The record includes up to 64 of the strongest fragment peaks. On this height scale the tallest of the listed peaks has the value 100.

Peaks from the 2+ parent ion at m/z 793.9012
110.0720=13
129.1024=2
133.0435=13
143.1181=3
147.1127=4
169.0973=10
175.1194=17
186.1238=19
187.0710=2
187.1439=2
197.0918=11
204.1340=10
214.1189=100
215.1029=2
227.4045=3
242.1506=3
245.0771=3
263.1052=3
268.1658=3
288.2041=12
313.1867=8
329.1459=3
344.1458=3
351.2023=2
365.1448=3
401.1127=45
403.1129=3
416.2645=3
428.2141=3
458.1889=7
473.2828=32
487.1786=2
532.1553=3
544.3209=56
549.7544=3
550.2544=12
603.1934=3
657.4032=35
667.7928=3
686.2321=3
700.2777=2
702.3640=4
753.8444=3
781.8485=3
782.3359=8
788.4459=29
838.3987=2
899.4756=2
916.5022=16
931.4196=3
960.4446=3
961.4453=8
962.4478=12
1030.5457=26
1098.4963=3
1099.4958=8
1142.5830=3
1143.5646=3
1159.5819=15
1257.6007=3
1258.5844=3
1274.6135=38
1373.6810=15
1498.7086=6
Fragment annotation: y1 at 175.1194, y2 at 288.2041, y3 at 416.2645, y4 at 473.2828, y5 at 544.3209, y6 at 657.4032, y7 at 788.4459, y8 at 916.5022, y9 at 1030.5457, y10 at 1159.5819, y11 at 1274.6135, y12 at 1373.6810, b2 at 214.1189, b3 at 313.1867, b4 at 428.2141, y8-17 at 899.4756, y11-17 at 1257.6007, b2-17 at 197.0918, b7-17 at 782.3359, a2 at 186.1238, internal VD at 215.1029, internal QL at 242.1506, internal DE at 245.0771, internal NVD at 329.1459, internal VDE at 344.1458, internal NVDE at 458.1889, internal DENQ at 487.1786
Assignment: VNVDENQMIAGQLR - 0.99
Modifications: none
Formula: C65H111N21O23S
Mass error: -0.2 ppm
Matched intensity: 69%
Bonds covered: 12 of 13
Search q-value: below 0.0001
Protein: Thioredoxin domain (Pden_2371, A1B4L7)
Protein positions: 73-86
Protein's organism: Paracoccus denitrificans
Measured neutral mass: 1585.788 Da
Order taken from the database: V1-N2

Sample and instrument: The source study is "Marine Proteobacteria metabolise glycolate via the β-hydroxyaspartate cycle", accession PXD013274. Species: Paracoccus denitrificans PD1222. Sample details: strain: PD1222; material: cells; time: mid-exponential phase; extract: SDS lysate, tryptic peptides (SP3). Peptides were produced with trypsin as the protease. Instrument used: Q Exactive.